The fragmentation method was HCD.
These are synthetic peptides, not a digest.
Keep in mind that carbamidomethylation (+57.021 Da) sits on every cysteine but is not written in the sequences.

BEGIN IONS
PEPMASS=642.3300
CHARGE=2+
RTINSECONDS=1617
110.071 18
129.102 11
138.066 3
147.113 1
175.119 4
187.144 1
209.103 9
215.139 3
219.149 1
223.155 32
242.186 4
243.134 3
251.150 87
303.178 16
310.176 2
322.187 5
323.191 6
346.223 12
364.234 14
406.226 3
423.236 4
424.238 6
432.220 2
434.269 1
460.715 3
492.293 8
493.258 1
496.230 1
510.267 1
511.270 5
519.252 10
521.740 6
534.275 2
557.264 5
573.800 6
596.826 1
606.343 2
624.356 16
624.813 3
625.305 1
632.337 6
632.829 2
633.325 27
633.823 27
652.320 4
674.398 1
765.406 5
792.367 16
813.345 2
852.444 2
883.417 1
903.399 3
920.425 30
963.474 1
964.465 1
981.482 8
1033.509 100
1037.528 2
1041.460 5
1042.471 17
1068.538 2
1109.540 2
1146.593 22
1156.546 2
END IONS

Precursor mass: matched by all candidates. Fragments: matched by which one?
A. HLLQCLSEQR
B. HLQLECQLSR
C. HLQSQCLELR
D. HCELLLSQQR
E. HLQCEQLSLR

A, that is, HLLQCLSEQR. Number of matched b and y ions: 19 for A, 8 for B, 6 for C, 6 for D and 6 for E.

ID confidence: 0.99
Annotation: 1033.509 y8; 251.150 b2; 223.155 a2; 920.425 y7; 633.823 p-NH3^2; 633.325 p-H2O^2; 1146.593 y9; 110.071 imm(H); 792.367 y6; 303.178 y2; 364.234 b3; 346.223 b3-H2O; 519.252 y4; 981.482 b8; 492.293 b4; 573.800 y9^2; 632.337 y5; 765.406 b6; 175.119 y1; 652.320 b5; 460.715 y7^2; 903.399 y7-NH3; 432.220 y3; 1109.540 b9; 852.444 b7; 963.474 b8-H2O; 964.465 b8-NH3